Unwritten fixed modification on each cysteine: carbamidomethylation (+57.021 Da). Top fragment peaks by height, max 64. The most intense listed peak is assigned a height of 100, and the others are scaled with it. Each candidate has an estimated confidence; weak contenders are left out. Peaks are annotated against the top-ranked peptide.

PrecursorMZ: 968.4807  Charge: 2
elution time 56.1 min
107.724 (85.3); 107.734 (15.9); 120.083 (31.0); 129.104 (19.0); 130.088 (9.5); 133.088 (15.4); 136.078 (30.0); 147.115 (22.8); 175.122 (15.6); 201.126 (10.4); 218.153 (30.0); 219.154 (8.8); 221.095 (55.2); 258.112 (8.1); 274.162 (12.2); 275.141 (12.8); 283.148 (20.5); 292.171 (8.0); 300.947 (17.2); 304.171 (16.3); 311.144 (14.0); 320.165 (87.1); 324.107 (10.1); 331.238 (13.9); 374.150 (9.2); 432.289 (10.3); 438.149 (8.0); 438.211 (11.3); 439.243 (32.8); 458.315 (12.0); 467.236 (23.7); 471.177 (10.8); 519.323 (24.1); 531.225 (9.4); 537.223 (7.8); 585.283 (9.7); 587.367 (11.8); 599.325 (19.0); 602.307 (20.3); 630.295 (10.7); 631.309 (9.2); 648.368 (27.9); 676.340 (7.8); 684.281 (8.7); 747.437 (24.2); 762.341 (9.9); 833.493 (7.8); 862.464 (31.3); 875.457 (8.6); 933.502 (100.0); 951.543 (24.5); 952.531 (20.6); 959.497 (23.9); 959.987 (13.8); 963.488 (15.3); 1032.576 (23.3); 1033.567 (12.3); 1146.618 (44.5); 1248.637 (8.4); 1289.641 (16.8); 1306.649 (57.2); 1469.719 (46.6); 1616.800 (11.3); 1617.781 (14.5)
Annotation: y1+ +K = 147.115 | y2+ +A = 218.153 | y3+ +I = 331.238 | y4+ +T = 432.289 | y5+ +S = 519.323 | y6+ +E = 648.368 | y7+ +V = 747.437 | y8+ +D = 862.464 | y9+ +A = 933.502 | y10+ +V = 1032.576 | y11+ +N = 1146.618 | y12+ +C = 1306.649 | y13+ +Y = 1469.719 | y14+ +F = 1616.800 | b2+ +YG = 221.095 | b3+ +V = 320.165 | b4+ +F = 467.236 | y1-H2O+ = 129.104 | y1-NH3+ = 130.088 | y2-NH3+ = 201.126 | a3+ = 292.171 | a4+ = 439.243 | int FY-CO = 283.148 | int GVF = 304.171 | int FY = 311.144 | int YC = 324.107 | int YCN = 438.149 | int FYC = 471.177 | int YCNV = 537.223 | imm F = 120.083 | imm Y = 136.078 | y2+ iso1 = 219.154
Sequences that fit:
* YGVFYCNVADVESTIAK	almost certain
Theoretical neutral mass: 1934.9084 Da
Intensity explained: 64%
Bond coverage: 15 of 16
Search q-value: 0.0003
Organism: Brochothrix thermosphacta
Measured neutral mass: 1934.947 Da
Stretches of unproven order: Y1-G2

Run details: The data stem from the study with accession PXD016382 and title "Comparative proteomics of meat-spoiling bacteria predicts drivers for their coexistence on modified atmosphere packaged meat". Cleaved with trypsin. Instrument used: Q Exactive HF-X. Fragmentation used: HCD.